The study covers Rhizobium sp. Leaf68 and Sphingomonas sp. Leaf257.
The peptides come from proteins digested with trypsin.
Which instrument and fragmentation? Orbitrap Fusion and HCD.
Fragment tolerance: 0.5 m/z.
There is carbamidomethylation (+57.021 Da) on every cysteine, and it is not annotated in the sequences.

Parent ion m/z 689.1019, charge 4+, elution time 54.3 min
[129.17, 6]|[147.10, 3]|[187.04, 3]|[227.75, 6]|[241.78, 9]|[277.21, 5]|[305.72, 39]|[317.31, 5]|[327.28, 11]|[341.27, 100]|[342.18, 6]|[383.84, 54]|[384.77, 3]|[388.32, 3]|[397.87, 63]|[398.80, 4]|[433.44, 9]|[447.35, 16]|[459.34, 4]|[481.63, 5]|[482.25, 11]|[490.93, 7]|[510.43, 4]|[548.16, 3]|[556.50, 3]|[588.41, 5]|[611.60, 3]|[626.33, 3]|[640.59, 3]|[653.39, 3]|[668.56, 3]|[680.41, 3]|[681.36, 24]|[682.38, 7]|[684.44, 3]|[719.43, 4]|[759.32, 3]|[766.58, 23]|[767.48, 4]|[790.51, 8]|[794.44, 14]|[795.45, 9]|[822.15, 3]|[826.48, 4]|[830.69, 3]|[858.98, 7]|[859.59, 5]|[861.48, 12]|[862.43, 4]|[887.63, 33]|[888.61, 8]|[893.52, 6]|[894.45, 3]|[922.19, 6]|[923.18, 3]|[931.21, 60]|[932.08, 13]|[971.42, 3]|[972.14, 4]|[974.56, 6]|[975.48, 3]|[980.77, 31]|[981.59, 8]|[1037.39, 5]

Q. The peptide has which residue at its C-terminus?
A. It is lysine (K).

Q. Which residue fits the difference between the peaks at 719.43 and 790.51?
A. They sit 71.08 apart, and that matches alanine (A) (residue mass 71.04).

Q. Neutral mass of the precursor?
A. With 1.00728 as the proton mass, (m/z − 1.00728) × 4 = 2752.378 Da.

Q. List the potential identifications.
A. RMGHAGAIVSGGQGGAEDKIAAMEAAGIK
Est. probability: 99%

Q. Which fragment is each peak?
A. b(7)++ 341.27; b(8)++ 397.87; y(20)++ 931.21; b(6)++ 305.72; y(19)++ 887.63; y(21)++ 980.77; b(7) 681.36; y(16)++ 766.58; b(9)++ 447.35; b(8) 794.44; y(9) 861.48; b(3)-H2O 327.28; b(4) 482.25; b(8) 13C 795.45; b(4)++ 241.78; y(8) 790.51; y(18)++ 858.98; b(7) 13C 682.38; b(9) 893.52; y(10) 974.56; b(5)++ 277.21; y(6) 588.41; y(9) 13C 862.43; y(7) 719.43; y(5) 459.34; y(4) 388.32; y(10) 13C 975.48; y(1) 147.10; y(17)++ 830.69; b(9) 13C 894.45